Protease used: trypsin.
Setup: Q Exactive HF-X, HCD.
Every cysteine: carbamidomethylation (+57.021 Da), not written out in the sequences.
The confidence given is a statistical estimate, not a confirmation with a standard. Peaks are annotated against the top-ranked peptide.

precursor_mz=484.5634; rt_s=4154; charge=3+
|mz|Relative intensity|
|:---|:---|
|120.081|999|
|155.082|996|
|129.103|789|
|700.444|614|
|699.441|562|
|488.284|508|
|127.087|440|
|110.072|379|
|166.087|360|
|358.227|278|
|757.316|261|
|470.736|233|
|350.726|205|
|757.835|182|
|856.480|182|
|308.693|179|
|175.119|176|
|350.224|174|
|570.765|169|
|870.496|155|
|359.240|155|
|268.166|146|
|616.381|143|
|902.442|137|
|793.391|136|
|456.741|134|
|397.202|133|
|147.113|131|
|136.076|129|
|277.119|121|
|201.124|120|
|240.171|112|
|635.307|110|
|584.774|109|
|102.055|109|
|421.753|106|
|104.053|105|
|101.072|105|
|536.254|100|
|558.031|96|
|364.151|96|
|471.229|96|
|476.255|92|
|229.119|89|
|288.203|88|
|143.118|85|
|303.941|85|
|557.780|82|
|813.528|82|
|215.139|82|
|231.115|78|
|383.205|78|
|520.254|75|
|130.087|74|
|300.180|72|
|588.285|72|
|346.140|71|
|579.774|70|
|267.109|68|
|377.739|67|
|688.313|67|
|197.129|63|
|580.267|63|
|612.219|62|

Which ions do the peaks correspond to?
166.087 y1 +F, 229.119 b2 +LD, 793.391 b7, 397.202 b7^2+, 470.736 b8^2+ +F, 536.254 b9^2+ +M, 579.774 b10^2+ +S, 277.119 y2-17, 364.151 y3-17, 570.765 b10-18^2+, 201.124 a2, 101.072 imm(Q), 104.053 imm(M), 110.072 imm(H), 120.081 imm(F)

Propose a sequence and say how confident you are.
LDSSRPHFMSQF [99%]

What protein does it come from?
Methionine aminopeptidase 1 (Metap1, Q8BP48), residues 375 to 386 (other genes whose proteins hold it: 1).